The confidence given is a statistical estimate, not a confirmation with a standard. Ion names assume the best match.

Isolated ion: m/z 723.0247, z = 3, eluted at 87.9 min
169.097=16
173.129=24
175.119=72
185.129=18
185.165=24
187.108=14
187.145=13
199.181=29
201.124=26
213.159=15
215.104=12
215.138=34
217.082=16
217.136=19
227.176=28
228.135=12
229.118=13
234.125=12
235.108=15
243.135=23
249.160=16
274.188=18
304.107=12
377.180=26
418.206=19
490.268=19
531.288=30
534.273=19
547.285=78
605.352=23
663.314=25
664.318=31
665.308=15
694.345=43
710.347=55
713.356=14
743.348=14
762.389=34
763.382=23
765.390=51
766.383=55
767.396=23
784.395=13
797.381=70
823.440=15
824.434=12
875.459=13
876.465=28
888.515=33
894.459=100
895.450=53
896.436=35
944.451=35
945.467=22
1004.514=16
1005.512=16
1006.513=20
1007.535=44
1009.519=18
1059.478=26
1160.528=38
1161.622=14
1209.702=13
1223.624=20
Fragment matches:
y(1) +R: 175.119
y(3) +SD: 377.180
y(4) +I: 490.268
y(5) +G: 547.285
y(6) +Y: 710.347
y(7) +S: 797.381
y(8) +F: 944.451
y(9) +D: 1059.478
y(10) +T: 1160.528
b(2) +LT: 215.138
b(8): 823.440
b(9) +A: 894.459
b(12) +ITD: 1223.624
y(12)-NH3(2+): 664.318
b(9)-H2O: 876.465
a(2): 187.145
int. IS-CO: 173.129
int. AI: 185.129
int. IS: 201.124
int. TD: 217.082
int. FS: 235.108
Candidate sequences: {"LTGLHETAAITDFSYGISDR": "near certain"}
Modifications: none
Formula: C95H147N25O33
Monoisotopic mass: 2166.0593 Da
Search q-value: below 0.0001
Observed mass: 2166.052 Da
Order not shown by the fragments: L1-T2, G3-A8, S18-D19

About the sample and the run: This one is from Maribacter sp. MAR_2009_72. Protein cleavage by trypsin. Fragmentation was carried out by HCD, with Q Exactive HF as the instrument.